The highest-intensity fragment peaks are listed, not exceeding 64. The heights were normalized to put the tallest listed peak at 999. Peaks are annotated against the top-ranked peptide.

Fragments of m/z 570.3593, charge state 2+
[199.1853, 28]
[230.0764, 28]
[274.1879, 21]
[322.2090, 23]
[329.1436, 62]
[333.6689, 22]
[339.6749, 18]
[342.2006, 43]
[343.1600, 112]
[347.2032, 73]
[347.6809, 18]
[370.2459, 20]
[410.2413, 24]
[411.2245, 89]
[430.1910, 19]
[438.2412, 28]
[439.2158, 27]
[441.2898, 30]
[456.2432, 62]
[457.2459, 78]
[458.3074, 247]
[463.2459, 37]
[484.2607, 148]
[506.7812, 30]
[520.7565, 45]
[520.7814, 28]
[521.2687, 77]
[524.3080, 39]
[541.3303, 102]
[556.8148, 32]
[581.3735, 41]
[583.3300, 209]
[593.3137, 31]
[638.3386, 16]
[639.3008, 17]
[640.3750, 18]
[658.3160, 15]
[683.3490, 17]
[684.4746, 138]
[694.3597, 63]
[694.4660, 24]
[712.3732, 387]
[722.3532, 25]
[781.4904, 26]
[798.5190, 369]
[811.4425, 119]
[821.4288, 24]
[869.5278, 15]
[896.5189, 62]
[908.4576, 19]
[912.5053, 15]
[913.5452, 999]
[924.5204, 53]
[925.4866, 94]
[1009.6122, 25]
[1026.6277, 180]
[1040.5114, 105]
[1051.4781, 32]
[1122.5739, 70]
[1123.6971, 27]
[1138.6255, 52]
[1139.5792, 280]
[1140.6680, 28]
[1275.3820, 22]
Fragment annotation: 274.1879 = y2 +VR | 458.3074 = y4 +AL | 684.4746 = y6 +LL | 798.5190 = y7 +N | 913.5452 = y8 +D | 1026.6277 = y9 +L | 342.2006 = b3 +LLD | 456.2432 = b4 +N | 370.2459 = y3-NH3 | 781.4904 = y7-NH3 | 896.5189 = y8-NH3 | 439.2158 = b4-NH3 | 230.0764 = int DN | 343.1600 = int LDN
Proposed peptide: LLDNLLALVR
Confidence in the match: very strong
Lower-ranked matches: none in contention
PTMs: none | Error: -2.9 ppm | Share of listed intensity explained: 45% | Backbone bonds with an ion: 6 of 9 | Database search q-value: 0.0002 | Source protein: Exportin-5 (Xpo5, Q924C1) | Residues the ladder does not order: A7-L8, V9-R10

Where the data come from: Source organism: Mus musculus. Sample details: treatment: proximity-dependent biotinylation of Lima1 interactors; extract: anti-biotin antibody enrichment of biotinylated peptides. Digestion protease: trypsin. Analysis was carried out on timsTOF Pro. The peak lists were processed by MaxQuant, which moves fragments of known charge to their 1+ m/z.